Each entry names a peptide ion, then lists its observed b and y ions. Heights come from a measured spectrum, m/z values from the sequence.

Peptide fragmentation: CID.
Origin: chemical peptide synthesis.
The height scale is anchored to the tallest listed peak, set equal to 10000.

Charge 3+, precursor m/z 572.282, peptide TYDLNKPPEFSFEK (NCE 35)
(212.116) 2 = y3++, (265.118) 611 = b2, (276.155) 5 = y2, (329.166) 13 = y5++, (368.187) 12 = b6++, (380.145) 340 = b3, (393.687) 1 = y6++, (416.714) 36 = b7++
(423.224) 16 = y3, (442.213) 41 = y7++, (465.240) 72 = b8++, (490.740) 316 = y8++, (493.229) 106 = b4, (510.256) 43 = y4, (529.761) 42 = b9++, (554.787) 379 = y9++
(603.295) 51 = b10++, (607.272) 47 = b5, (611.809) 782 = y10++, (646.812) 3 = b11++, (657.324) 113 = y5, (668.351) 1061 = y11++, (720.346) 10 = b12++, (725.864) 10000 = y12++
(735.367) 77 = b6, (784.867) 17 = b13++, (786.367) 37 = y6, (807.396) 323 = y13++, (832.420) 8 = b7, (883.420) 132 = y7, (929.473) 1 = b8, (980.472) 235 = y8
(1058.515) 4 = b9, (1108.567) 9 = y9

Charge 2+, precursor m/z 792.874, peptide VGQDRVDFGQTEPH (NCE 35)
(253.130) 1743 = y2, (285.156) 15 = b3, (382.172) 120 = y3, (400.183) 81 = b4, (408.188) 17 = y7++, (459.227) 30 = b8++, (483.220) 331 = y4, (487.738) 21 = b9++
(515.235) 44 = y9++, (551.767) 97 = b10++, (556.284) 280 = b5, (593.286) 1255 = y10++, (602.291) 124 = b11++, (611.278) 100 = y5, (650.799) 143 = y11++, (655.352) 421 = b6
(666.813) 179 = b12++, (668.300) 515 = y6, (714.829) 342 = y12++, (715.339) 342 = b13++, (743.339) 398 = y13++, (770.379) 3943 = b7, (815.368) 1909 = y7, (917.448) 977 = b8
(930.395) 401 = y8, (974.469) 528 = b9, (1029.464) 214 = y9, (1102.528) 1531 = b10, (1185.565) 550 = y10, (1203.575) 798 = b11, (1300.592) 48 = y11, (1332.618) 10000 = b12
(1428.650) 320 = y12, (1429.671) 646 = b13

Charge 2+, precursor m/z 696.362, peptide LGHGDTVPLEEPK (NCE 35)
(244.166) 840 = y2, (291.138) 25 = b6++, (308.172) 623 = b3, (365.193) 235 = b4, (373.208) 198 = y3, (389.198) 19 = b8++, (406.232) 8 = y7++, (480.220) 563 = b5
(502.251) 302 = y4, (510.261) 225 = b10++, (514.269) 22 = y9++, (542.780) 10 = y10++, (581.268) 380 = b6, (611.309) 10000 = y11++, (615.335) 178 = y5, (639.820) 1138 = y12++
(680.336) 2264 = b7, (712.388) 3472 = y6, (777.389) 83 = b8, (811.456) 628 = y7, (890.473) 214 = b9, (912.504) 1202 = y8, (1019.516) 622 = b10, (1027.531) 905 = y9
(1084.552) 2915 = y10, (1148.558) 1329 = b11, (1221.611) 35 = y11, (1245.611) 37 = b12, (1278.632) 19 = y12

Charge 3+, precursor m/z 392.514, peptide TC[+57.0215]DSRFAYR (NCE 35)
(175.119) 70 = y1, (205.113) 18 = y3++, (262.086) 1046 = b2, (278.648) 45 = y4++, (310.626) 240 = b5++, (338.182) 227 = y2, (356.698) 350 = y5++, (377.113) 1561 = b3
(384.161) 289 = b6++, (400.214) 6196 = y6++, (409.219) 132 = y3, (419.679) 120 = b7++, (457.728) 10000 = y7++, (501.211) 44 = b8++, (537.743) 4827 = y8++, (556.288) 216 = y4
(620.246) 21 = b5, (767.314) 3 = b6, (1001.415) 7 = b8

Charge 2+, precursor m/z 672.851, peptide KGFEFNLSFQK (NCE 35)
(275.171) 2056 = y2, (333.192) 1195 = b3, (362.177) 953 = b6++, (422.240) 2042 = y3, (442.237) 419 = y7++, (462.235) 2147 = b4, (509.272) 7412 = y4, (535.769) 2341 = b9++
(580.293) 4683 = y9++, (608.803) 5430 = y10++, (609.303) 2842 = b5, (622.356) 5356 = y5, (723.346) 2224 = b6, (736.399) 1172 = y6, (836.430) 6099 = b7, (883.467) 8608 = y7
(923.462) 5781 = b8, (1012.510) 2385 = y8, (1070.531) 5420 = b9, (1159.578) 2291 = y9, (1198.589) 5269 = b10, (1216.600) 10000 = y10